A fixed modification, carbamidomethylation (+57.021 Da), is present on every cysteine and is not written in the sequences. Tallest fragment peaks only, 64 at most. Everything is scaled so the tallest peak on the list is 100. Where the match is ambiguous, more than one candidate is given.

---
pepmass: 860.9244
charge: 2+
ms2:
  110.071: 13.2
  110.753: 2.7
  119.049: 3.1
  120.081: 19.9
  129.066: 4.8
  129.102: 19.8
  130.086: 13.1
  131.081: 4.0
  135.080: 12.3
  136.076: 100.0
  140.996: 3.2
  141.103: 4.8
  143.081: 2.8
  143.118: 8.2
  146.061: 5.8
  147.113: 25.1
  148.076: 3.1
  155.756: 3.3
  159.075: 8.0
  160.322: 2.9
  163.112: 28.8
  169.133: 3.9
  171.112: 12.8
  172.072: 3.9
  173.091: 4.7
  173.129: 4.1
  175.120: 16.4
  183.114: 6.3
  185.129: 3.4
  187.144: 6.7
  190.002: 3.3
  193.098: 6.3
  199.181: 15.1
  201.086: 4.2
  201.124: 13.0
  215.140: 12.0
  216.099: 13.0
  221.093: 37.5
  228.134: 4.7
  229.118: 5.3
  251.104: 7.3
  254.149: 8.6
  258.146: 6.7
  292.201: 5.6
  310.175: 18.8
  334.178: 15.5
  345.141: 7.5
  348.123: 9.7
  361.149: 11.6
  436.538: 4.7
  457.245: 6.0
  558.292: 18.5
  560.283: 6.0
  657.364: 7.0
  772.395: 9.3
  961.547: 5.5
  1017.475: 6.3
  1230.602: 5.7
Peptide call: YGLSASQELDVTFYK
Match probability: 99%
Molecular formula: C79H117N17O26; Calculated monoisotopic mass: 1719.8356 Da; Intensity explained: 62%; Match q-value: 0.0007; Neutral mass: 1719.834 Da; Order not shown by the fragments: Y1-G2, S4-L9
Ions assigned:
mz,ion
120.081,F immonium
129.102,y1-H2O
130.086,y1-NH3
131.081,int. SA-CO
136.076,Y immonium
143.118,int. GL-CO
147.113,y1
159.075,int. SA
171.112,int. GL
173.129,int. LS-CO
183.114,int. LS-H2O
193.098,a2
201.124,int. LS
216.099,int. SQ
221.093,b2
229.118,int. LD
258.146,int. GLS
310.175,y2
334.178,b3
345.141,int. SQE
457.245,y3
558.292,y4
657.364,y5
772.395,y6

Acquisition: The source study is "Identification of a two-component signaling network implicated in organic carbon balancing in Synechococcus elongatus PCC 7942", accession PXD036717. Species of origin: Synechococcus elongatus PCC 7942 = FACHB-805. The study looks for two-component signaling proteins in Synechococcus elongatus PCC 7942 that may sense sugar or energy status, using a strain engineered to export sucrose (CscB-SPS). Proximity labeling with APEX2 fused to RpaA, CikB, ManS or NblS mapped the protein interactors of each factor against the parent strain without the fusion. The runs here are combined search outputs for each bait-versus-control comparison. Sample details: strain: PCC 7942; material: cells; genotype: sucrose export strain (CscB-SPS); extract: streptavidin-enriched biotinylated proteins; comparison: ManS-APEX2 bait versus parent strain without fusion. Proteins were subjected to digestion with trypsin. Instrument: Q Exactive. Where isotope peaks gave a fragment's charge, it was converted to its singly charged m/z.